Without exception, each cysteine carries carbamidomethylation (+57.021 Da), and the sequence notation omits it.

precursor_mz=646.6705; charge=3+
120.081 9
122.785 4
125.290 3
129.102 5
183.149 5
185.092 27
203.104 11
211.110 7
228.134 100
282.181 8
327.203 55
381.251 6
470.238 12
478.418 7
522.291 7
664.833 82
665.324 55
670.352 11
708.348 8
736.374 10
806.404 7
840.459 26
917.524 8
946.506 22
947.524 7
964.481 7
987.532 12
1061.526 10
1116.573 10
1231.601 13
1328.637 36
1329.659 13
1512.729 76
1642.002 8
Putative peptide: LNVVPSPDEFGLTVHADK (prob. 99%)
Monoisotopic mass: 1936.9894 Da | Precursor error: +0.1 ppm | Matched intensity: 72% | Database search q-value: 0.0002 | Protein match: Isochorismatase domain-containing protein 1-like isoform X1 (LOC113504084, A0A7E5WNS2) | Protein positions: 187-204 | Observed mass: 1936.990 Da | Residues whose order the peaks leave open: L1-N2, G11-L12, T13-V14, H15-K18
Fragment assignments: 120.081 is imm. F, 129.102 is y1-18, 185.092 is internal PS, 211.110 is b2-17, 228.134 is b2, 327.203 is b3, 470.238 is y4, 664.833 is y12(2+), 670.352 is y6, 708.348 is y13(2+), 806.404 is y15(2+), 840.459 is y8, 987.532 is y9, 1116.573 is y10, 1231.601 is y11, 1328.637 is y12, 1512.729 is y14

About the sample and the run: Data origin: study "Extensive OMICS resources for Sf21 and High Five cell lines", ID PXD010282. The study's record names Spodoptera frugiperda and Trichoplusia ni. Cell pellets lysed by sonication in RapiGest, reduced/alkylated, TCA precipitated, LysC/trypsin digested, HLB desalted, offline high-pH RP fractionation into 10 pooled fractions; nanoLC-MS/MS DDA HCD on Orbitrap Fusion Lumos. Experimental condition: strain: High Five; material: cells; extract: tryptic peptides, high pH reversed-phase prefractionated; method: MaxQuant Andromeda peak list, HCD FTMS. Digestion protease: trypsin. Fragments with a clear isotope pattern were recalculated as singly charged ions.